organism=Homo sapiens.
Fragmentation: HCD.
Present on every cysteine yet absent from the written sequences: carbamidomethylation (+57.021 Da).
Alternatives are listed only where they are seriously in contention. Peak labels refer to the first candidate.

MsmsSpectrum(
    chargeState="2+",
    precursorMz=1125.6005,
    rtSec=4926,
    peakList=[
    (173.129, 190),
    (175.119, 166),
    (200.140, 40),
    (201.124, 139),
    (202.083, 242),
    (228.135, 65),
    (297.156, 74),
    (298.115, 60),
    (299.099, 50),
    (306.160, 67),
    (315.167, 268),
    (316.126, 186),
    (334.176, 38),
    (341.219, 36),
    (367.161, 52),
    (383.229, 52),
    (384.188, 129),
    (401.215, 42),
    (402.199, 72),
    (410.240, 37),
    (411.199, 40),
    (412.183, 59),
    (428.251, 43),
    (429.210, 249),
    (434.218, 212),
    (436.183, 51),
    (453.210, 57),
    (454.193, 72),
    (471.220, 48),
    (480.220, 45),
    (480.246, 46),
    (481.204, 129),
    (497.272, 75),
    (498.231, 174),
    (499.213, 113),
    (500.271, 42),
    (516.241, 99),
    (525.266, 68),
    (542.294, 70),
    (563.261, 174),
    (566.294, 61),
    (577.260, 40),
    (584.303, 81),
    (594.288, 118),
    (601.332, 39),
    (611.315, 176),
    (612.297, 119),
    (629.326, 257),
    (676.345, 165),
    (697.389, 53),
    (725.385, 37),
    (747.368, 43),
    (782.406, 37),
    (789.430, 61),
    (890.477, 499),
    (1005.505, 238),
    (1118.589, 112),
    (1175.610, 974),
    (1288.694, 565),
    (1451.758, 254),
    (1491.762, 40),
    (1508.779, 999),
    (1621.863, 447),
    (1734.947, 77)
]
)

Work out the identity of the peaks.
175.12: y1; 306.16: y2; 434.22: y3; 563.26: y4; 676.35: y5; 789.43: y6; 890.48: y7; 1005.51: y8; 1118.59: y9; 1175.61: y10; 1288.69: y11; 1451.76: y12; 1508.78: y13; 1621.86: y14; 1734.95: y15; 201.12: b2; 315.17: b3; 402.20: b4; 516.24: b5; 629.33: b6; 1491.76: y13-NH3; 297.16: b3-H2O; 384.19: b4-H2O; 498.23: b5-H2O; 499.21: b5-NH3; 611.32: b6-H2O; 612.30: b6-NH3; 725.39: b7-NH3; 782.41: b8-NH3; 173.13: a2; 601.33: a6; 200.14: IN-CO internal; 202.08: NS internal; 228.14: IN internal; 298.12: NSN-H2O internal; 316.13: NSN internal; 334.18: LGY internal; 341.22: NLL internal; 428.25: SNLL internal; 429.21: INSN internal

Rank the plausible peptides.
1. SINSNLLGYIGIDTIIEQMR	90%

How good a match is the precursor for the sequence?
The m/z calculates to 1125.5936, so the error is +6.2 ppm.

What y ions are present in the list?
y1, y2, y3, y4, y5, y6, y7, y8, y9, y10, y11, y12, y13, y14 and y15.

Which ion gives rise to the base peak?
Assignment for m/z 1508.779: y13, i.e. the last 13 residues (GYIGIDTIIEQMR), charge 1+.

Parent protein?
Neuronal-specific septin-3 (SEPTIN3, Q9UH03), residues 33 to 52.